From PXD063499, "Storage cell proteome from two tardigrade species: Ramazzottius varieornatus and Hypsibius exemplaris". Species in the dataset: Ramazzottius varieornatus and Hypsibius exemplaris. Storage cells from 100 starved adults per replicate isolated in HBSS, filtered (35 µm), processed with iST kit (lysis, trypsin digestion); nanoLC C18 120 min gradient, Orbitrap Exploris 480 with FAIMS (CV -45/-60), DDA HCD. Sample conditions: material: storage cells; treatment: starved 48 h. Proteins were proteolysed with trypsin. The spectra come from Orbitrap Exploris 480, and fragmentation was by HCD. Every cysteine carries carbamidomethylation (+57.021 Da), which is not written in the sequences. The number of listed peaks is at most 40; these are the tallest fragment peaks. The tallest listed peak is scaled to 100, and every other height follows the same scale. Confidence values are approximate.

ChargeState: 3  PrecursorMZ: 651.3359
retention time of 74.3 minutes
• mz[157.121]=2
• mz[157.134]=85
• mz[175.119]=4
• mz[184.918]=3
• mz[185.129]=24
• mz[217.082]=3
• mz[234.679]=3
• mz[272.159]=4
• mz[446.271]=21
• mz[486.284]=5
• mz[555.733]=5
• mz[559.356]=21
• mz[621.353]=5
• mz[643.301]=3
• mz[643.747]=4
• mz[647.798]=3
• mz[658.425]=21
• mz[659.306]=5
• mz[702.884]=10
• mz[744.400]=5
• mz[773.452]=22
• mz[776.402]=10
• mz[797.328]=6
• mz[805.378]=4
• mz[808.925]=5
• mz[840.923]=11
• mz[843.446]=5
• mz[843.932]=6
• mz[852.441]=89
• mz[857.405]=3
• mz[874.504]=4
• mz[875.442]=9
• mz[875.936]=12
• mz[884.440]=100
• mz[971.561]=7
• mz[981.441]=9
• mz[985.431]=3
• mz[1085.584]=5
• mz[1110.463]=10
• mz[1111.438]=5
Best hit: AISEM[Oxidation]YRNPTDVIGLTR
Reliability: confident, 99%
PTMs: oxidation on M5
Formula: C83H138N24O28S
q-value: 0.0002
Measured neutral mass: 1950.986 Da
Order not fixed by the main ion series: A1-I2, G14-T16
Peak assignments: a2 at 157.134 | y1 at 175.119 | b2 at 185.129 | internal SE at 217.082 | b3 at 272.159 | y4 at 446.271 | y9^2 at 486.284 | y5 at 559.356 | y11^2 at 621.353 | b11^2 at 647.798 | y6 at 658.425 | y12^2 at 702.884 | y13-64^2 at 744.400 | y7 at 773.452 | y13^2 at 776.402 | y14-64^2 at 808.925 | y14^2 at 840.923 | y15-64^2 at 852.441 | y8 at 874.504 | y15-18^2 at 875.442 | y15-17^2 at 875.936 | y15^2 at 884.440 | y9 at 971.561 | b8 at 981.441 | y10 at 1085.584